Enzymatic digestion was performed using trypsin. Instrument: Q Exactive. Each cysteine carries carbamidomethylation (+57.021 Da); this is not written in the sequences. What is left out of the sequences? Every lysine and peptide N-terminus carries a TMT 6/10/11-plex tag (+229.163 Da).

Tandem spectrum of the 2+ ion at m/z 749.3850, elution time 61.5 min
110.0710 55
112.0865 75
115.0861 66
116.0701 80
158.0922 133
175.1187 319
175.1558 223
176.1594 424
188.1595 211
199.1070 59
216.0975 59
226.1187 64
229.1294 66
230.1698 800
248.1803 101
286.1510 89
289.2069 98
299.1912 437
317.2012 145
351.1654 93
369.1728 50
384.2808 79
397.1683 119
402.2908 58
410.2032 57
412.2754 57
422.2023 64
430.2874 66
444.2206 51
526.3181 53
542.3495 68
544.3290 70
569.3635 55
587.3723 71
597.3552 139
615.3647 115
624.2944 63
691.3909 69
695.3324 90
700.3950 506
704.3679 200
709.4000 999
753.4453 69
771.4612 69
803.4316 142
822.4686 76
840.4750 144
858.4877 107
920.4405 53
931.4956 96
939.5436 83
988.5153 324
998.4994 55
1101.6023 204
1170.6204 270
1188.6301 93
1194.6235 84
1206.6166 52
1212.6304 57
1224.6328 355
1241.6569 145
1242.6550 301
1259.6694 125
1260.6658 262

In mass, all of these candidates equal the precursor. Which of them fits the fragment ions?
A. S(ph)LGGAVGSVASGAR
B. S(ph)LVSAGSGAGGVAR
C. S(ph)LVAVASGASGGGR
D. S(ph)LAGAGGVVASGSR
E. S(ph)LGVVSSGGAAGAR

A
b and y ion matches: 9 for A, 4 for B, 4 for C, 4 for D and 5 for E.

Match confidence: firm
Peak annotations:
175.1187 → y1+ +R
704.3679 → y8+
803.4316 → y9+ +V
931.4956 → y11+ +GA
988.5153 → y12+ +G
1101.6023 → y13+ +L
397.1683 → b1+ +S(ph)
624.2944 → b4+ +LGG
695.3324 → b5+ +A
158.0922 → y1-NH3+
229.1294 → y2-NH3+
286.1510 → y3-NH3+
444.2206 → y5-NH3+
412.2754 → b2-H3PO4+
526.3181 → b4-H3PO4+
597.3552 → b5-H3PO4+
753.4453 → b7-H3PO4+
840.4750 → b8-H3PO4+
920.4405 → b8-H2O+
939.5436 → b9-H3PO4+
369.1728 → a1+
700.3950 → precursor-H3PO4++
216.0975 → internal ASG
112.0865 → imm(R-NH3)
230.1698 → intact tag